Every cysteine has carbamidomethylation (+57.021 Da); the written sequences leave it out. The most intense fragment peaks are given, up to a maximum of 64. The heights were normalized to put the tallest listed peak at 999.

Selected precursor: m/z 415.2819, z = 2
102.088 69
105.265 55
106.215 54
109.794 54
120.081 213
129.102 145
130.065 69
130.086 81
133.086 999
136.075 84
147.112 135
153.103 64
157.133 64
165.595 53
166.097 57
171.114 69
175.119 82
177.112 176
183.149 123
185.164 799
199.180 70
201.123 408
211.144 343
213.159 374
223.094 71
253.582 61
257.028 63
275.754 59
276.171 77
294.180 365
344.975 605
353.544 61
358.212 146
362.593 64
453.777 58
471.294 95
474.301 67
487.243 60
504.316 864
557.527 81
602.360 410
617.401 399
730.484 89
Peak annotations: 120.081 immonium F, 129.102 y1-H2O, 130.086 y1-NH3, 147.112 y1, 185.164 a2, 213.159 b2, 276.171 y2-H2O, 294.180 y2, 358.212 int PLF, 471.294 int IPLF, 504.316 y4, 617.401 y5, 730.484 y6
Leading candidate: VIIPLFK
Reliability: 0.80
Next best: VILPIFK (confidence 0.10); VILPLFK (confidence 0.10)
I/L variants: identical fragment masses.

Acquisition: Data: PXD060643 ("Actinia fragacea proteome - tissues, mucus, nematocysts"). Species of origin: Actinia fragacea. Sample conditions: material: nematocysts; extract: SDT buffer protein extract, trypsin digest. Digestion of the proteins employed trypsin. Source instrument: Q Exactive HF.